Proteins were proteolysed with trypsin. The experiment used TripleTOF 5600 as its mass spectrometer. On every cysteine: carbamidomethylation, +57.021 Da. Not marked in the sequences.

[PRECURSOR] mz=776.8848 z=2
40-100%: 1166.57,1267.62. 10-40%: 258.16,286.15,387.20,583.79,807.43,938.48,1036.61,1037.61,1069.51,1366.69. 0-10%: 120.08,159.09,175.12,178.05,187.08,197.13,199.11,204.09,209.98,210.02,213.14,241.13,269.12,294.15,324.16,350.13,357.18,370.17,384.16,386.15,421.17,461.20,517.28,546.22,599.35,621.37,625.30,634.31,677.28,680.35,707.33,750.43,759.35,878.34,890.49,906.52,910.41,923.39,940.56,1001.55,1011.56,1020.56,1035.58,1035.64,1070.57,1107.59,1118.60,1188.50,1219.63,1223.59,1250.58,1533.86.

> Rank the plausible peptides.
WVTPMMGELYGLR
Confidence in the match: 0.99

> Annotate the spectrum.
159.09: imm. W; 175.12: y(1); 199.11: int TP; 258.16: a(2); 286.15: b(2); 387.20: b(3); 583.79: y(10)++; 621.37: y(5); 625.30: y(11)-H2O++; 634.31: y(11)++; 750.43: y(6); 807.43: y(7); 938.48: y(8); 1069.51: y(9); 1166.57: y(10); 1250.58: y(11)-NH3; 1267.62: y(11); 1366.69: y(12)

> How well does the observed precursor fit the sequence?
The computed m/z is 776.8862; the error is therefore -1.8 ppm.

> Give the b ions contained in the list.
b2 and b3.